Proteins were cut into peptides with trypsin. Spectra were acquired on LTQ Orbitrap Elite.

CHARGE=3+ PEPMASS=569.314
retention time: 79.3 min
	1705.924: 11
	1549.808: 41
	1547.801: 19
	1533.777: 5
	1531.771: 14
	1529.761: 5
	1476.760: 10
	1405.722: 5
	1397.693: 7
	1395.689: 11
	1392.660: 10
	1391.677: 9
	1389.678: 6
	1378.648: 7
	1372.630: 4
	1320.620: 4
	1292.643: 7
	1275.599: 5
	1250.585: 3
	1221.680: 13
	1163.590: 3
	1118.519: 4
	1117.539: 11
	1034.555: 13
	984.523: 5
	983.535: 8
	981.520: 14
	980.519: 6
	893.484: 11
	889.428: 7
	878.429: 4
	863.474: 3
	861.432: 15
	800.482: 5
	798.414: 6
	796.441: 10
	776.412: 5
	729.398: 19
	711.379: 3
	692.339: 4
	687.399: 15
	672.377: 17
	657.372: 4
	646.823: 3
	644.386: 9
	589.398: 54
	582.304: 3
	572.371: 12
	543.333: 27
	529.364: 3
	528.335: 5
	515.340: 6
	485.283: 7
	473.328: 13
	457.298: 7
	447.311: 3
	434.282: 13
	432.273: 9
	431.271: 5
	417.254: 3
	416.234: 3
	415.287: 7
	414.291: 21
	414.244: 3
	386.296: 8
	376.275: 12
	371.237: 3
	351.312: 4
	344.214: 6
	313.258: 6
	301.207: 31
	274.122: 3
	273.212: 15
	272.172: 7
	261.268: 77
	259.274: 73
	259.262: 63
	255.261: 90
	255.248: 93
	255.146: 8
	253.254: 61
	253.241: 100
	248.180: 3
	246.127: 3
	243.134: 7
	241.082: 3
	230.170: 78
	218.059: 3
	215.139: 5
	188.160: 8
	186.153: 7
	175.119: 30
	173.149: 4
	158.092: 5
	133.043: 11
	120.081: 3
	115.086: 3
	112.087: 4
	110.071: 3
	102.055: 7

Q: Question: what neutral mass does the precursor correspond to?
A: Take the m/z, subtract 1.00728, multiply what remains by 3, and you get 1704.920 Da.

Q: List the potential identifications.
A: [+229.1629]-AIEEGC[+57.0215]LDGK[+229.1629]R, 0.99

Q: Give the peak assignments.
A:
mz,ion
102.055,Imm-E
112.087,Imm-R-17
133.043,Imm-C(cam)
158.092,y1-17
175.119,y1
230.170,tag ion
273.212,a1
301.207,b1
386.296,a2
414.291,b2
515.340,a3
543.333,b3
572.371,y3-17
582.304,y8^2
589.398,y3
644.386,a4
646.823,y9^2
672.377,b4
687.399,y4-17
729.398,b5
800.482,y5-17
861.432,a6
889.428,b6
1034.555,y7
1117.539,b8
1292.643,y9
1405.722,y10
1705.924,parent

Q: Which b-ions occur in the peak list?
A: b1, b2, b3, b4, b5, b6 and b8.

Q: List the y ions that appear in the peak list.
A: y1, y3, y7, y8, y9 and y10.

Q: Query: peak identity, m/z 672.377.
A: The peak at m/z 672.377 is b4: the first 4 residues (AIEE), charge 1+.